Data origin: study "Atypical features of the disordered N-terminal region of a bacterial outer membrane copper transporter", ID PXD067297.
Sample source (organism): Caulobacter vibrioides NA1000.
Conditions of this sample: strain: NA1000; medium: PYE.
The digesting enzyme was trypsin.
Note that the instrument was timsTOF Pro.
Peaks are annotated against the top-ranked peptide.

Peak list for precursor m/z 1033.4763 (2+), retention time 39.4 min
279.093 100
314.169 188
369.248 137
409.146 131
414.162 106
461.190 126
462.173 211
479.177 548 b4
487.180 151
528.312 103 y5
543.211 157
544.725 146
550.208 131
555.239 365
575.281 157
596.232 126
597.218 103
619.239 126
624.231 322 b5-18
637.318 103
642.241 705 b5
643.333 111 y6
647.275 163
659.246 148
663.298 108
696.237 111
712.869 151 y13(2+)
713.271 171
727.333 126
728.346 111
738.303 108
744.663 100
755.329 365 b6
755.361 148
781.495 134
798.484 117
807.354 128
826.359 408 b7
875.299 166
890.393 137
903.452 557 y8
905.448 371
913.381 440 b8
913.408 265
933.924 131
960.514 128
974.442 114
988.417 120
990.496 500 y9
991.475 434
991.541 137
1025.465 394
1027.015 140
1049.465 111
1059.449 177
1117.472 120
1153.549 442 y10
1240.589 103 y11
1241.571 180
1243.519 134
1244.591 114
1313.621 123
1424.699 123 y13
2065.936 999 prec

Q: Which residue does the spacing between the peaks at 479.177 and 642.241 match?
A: They sit 163.064 apart, and that matches tyrosine (Y) (residue mass 163.063).

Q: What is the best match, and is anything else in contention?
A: EAYDYIASYSPYDNIGPK, 98%

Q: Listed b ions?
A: b4, b5, b6, b7 and b8.

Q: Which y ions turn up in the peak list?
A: y5, y6, y8, y9, y10, y11 and y13.

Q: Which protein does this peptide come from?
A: Protease II PtrB (ptrB, A0A0H3C724), residues 634 to 651.